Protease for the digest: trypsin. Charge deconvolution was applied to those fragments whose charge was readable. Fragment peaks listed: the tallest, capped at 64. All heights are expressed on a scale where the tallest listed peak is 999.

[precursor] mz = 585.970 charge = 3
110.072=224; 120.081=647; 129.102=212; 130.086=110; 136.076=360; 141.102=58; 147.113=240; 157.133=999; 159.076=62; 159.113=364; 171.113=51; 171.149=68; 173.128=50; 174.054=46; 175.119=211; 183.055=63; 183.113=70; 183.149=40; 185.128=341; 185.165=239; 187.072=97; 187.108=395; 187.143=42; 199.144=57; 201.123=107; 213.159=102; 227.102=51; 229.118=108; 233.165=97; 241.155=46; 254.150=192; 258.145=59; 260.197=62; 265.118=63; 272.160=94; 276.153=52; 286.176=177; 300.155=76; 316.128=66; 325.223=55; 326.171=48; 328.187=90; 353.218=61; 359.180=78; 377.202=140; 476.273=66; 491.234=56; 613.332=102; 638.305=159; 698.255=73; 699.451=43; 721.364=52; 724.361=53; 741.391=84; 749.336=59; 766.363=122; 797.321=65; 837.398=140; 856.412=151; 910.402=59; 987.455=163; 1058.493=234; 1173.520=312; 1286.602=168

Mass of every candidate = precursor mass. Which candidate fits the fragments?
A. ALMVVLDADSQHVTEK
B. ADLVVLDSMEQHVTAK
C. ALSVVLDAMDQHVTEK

Candidate C. Matched b and y fragment ions: 7 for A, 3 for B and 13 for C.

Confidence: 99%
Fragment annotation: 147.113 [y1]; 276.153 [y2]; 377.202 [y3]; 476.273 [y4]; 613.332 [y5]; 741.391 [y6]; 856.412 [y7]; 987.455 [y8]; 1058.493 [y9]; 1173.520 [y10]; 1286.602 [y11]; 185.128 [b2]; 272.160 [b3]; 129.102 [y1-H2O]; 130.086 [y1-NH3]; 258.145 [y2-H2O]; 724.361 [y6-NH3]; 254.150 [b3-H2O]; 353.218 [b4-H2O]; 157.133 [a2]; 159.076 [int(DA-CO)]; 159.113 [int(SV-CO)]; 171.149 [int(VV-CO)]; 173.128 [int(LS-CO)]; 183.113 [int(LS-H2O)]; 185.165 [int(VL-CO)]; 187.072 [int(DA)]; 187.108 [int(SV)]; 199.144 [int(VV)]; 201.123 [int(LS)]; 213.159 [int(VL)]; 229.118 [int(LD)]; 286.176 [int(SVV)]; 300.155 [int(LDA)]; 328.187 [int(VLD)]; 110.072 [immonium H]